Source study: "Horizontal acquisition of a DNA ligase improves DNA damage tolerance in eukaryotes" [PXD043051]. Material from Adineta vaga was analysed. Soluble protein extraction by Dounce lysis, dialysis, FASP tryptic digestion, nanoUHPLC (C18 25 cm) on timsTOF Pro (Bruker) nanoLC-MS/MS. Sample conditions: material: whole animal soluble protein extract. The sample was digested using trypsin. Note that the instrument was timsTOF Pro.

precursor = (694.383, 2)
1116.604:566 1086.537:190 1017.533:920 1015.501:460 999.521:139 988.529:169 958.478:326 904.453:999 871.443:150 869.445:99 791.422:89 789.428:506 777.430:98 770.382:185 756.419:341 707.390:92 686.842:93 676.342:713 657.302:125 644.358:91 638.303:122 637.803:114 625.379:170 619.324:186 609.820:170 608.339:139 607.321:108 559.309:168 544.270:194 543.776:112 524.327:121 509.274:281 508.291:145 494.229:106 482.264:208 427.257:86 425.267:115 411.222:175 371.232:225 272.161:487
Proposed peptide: TAVVIDIGHAYTK
Estimated confidence: 99%
PTMs: none
Calculated mass: 1386.7507 Da
Intensity explained: 58%
Bond coverage: 9 of 12
Order not fixed by the main ion series: T1-A2, Y11-K13
Annotation:
411.222 → y(3)
482.264 → y(4)
619.324 → y(5)
676.342 → y(6)
789.428 → y(7)
904.453 → y(8)
1017.533 → y(9)
509.274 → y(9)^2+
1116.604 → y(10)
608.339 → y(11)^2+
272.161 → b(3)
371.232 → b(4)
999.521 → y(9)-H2O
427.257 → internal-VVID